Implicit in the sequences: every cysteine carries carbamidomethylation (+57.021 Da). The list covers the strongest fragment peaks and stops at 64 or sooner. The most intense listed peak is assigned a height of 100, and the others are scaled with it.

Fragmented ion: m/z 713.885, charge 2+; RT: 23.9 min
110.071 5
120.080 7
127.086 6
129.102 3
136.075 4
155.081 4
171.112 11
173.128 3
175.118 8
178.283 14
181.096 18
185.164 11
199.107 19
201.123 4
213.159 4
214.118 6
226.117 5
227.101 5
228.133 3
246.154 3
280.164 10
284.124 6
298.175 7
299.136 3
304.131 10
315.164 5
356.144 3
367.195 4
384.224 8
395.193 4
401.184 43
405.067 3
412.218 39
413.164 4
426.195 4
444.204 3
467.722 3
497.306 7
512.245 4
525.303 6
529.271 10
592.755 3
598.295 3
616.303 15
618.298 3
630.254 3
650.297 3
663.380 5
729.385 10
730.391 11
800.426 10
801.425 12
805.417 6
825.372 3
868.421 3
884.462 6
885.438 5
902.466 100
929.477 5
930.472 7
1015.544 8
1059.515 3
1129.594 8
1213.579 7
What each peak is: 175.118: y1, 805.417: y8, 902.466: y9, 1015.544: y10, 1129.594: y11, 199.107: b2, 298.175: b3, 412.218: b4, 525.303: b5, 884.462: y9-H2O, 885.438: y9-NH3, 181.096: b2-H2O, 280.164: b3-H2O, 395.193: b4-NH3, 171.112: a2, 384.224: a4, 497.306: a5, 173.128: int TV-CO, 201.123: int TV, 214.118: int VN, 228.133: int NI, 315.164: int TVN, 444.204: int PSSAT
Top hit: PTVNIPSSATIGNR, probability 90%
Modified residues: none
Chemical formula: C60H103N19O21
Calculated monoisotopic mass: 1425.7576 Da
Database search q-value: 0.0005
Source protein: Junctional adhesion molecule A (F11R, Q9Y624)
Stretches of unproven order: P1-T2, S7-N13

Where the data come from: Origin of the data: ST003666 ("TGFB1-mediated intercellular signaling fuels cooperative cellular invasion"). Derived from Homo sapiens. Recorded for this sample: material: conditioned medium; strain: follower subpopulation. The digestion used trypsin. Spectra from Thermo Orbitrap Fusion Lumos Tribrid, fragmentation method HCD.